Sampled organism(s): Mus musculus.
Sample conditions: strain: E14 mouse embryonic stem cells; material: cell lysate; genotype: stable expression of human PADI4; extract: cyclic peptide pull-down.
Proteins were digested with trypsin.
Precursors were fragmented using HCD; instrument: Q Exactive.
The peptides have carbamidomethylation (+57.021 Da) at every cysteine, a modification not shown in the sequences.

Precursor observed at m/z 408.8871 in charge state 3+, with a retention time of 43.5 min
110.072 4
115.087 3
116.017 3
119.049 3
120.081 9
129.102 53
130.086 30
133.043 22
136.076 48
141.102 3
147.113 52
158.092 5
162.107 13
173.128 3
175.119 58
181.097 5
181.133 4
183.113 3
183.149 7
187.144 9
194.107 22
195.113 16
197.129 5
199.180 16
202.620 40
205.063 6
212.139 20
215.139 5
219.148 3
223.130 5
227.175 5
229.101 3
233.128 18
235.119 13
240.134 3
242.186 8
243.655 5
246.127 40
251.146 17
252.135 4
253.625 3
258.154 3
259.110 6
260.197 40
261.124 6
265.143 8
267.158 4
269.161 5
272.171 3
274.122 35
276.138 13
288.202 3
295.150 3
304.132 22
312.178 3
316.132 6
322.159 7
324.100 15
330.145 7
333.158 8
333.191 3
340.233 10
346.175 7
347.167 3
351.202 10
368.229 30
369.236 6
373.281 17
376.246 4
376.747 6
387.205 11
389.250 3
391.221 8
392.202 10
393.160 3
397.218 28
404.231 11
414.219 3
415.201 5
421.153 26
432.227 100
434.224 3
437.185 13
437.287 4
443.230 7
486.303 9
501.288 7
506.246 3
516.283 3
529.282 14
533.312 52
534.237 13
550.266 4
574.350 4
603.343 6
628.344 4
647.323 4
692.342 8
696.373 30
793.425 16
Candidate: KM[Oxidation]GVPYCIIK
Assignment confidence: 99%
Formula: C55H93N13O14S2; Theoretical neutral mass: 1223.6406 Da; Matched intensity: 58%; Bonds covered: 8 of 9; Observed mass: 1223.639 Da; Residues the ladder does not order: K1-M2
Marked peaks:
* 432.227 = b4
* 129.102 = y1-18
* 147.113 = y1
* 533.312 = y4
* 136.076 = imm Y
* 260.197 = y2
* 368.229 = b4-64
* 130.086 = y1-17
* 696.373 = y5
* 397.218 = y6(2+)
* 421.153 = internal-PYC
* 304.132 = internal-M[Oxidation]GV
* 133.043 = imm C(cam)
* 212.139 = b2-64
* 373.281 = y3
* 793.425 = y6
* 529.282 = b5
* 534.237 = internal-PYCI
* 276.138 = b2
* 437.185 = internal-YCI
* 387.205 = internal-CII
* 404.231 = a4
* 187.144 = y3(2+)
* 265.143 = b5(2+)
* 692.342 = b6
* 333.158 = b3
* 242.186 = y2-18
* 501.288 = a5
* 316.132 = b3-17
* 259.110 = b2-17
* 269.161 = b3-64
* 415.201 = b4-17
* 628.344 = b6-64
* 550.266 = internal-YCII
* 647.323 = internal-PYCII
* 267.158 = y4(2+)
* 516.283 = y4-17
* 414.219 = b4-18